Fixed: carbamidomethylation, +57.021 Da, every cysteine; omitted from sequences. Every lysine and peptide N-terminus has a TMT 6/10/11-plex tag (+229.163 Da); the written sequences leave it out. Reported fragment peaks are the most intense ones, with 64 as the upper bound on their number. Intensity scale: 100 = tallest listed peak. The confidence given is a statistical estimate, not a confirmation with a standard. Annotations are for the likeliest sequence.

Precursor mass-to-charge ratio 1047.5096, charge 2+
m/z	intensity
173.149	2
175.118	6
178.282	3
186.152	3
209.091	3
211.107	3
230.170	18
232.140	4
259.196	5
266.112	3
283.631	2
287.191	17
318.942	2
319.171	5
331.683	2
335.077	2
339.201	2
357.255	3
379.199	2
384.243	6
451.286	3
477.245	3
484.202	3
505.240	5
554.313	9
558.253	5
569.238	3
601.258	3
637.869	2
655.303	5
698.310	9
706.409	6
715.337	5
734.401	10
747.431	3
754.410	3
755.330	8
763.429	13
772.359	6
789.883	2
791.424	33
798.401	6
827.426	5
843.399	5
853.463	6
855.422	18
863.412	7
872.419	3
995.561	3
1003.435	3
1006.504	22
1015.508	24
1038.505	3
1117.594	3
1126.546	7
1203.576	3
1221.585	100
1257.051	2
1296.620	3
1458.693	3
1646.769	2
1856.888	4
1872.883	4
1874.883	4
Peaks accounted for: y1+ at 175.118 | internal-PP[+15.9949] at 211.107 | whole tag at 230.170 | y2+ at 232.140 | a1+ at 259.196 | b1+ at 287.191 | y3+ at 319.171 | internal-LAGP at 339.201 | b2+ at 384.243 | internal-PP[+15.9949]GES at 484.202 | y5+ at 505.240 | b4+ at 554.313 | internal-PP[+15.9949]GPM[+15.9949]G at 569.238 | y6-NH3+ at 601.258 | y7-NH3+ at 698.310 | y7+ at 715.337 | b6-CH4SO+ at 734.401 | y8-NH3+ at 755.330 | y8+ at 772.359 | b7-CH4SO+ at 791.424 | b6+ at 798.401 | a7+ at 827.426 | y9+ at 843.399 | b7+ at 855.422 | precursor-CH4SO++ at 1015.508 | precursor-H2O++ at 1038.505 | y12+ at 1126.546 | y13-H2O+ at 1221.585 | y14+ at 1296.620 | y18-CH4SO+ at 1646.769
Leading candidate: GPP[+15.9949]GPM[+15.9949]GP[+15.9949]P[+15.9949]GLAGPP[+15.9949]GESGR (confidence 50%); GPP[+15.9949]GP[+15.9949]MGP[+15.9949]P[+15.9949]GLAGPP[+15.9949]GESGR (confidence 20%)
The site of the modification is ambiguous.

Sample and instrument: Source species: Mus musculus. Experimental condition: strain: C57BL/6J; genotype: wild type. Protease used: trypsin. The measurements were made on Orbitrap Fusion Lumos.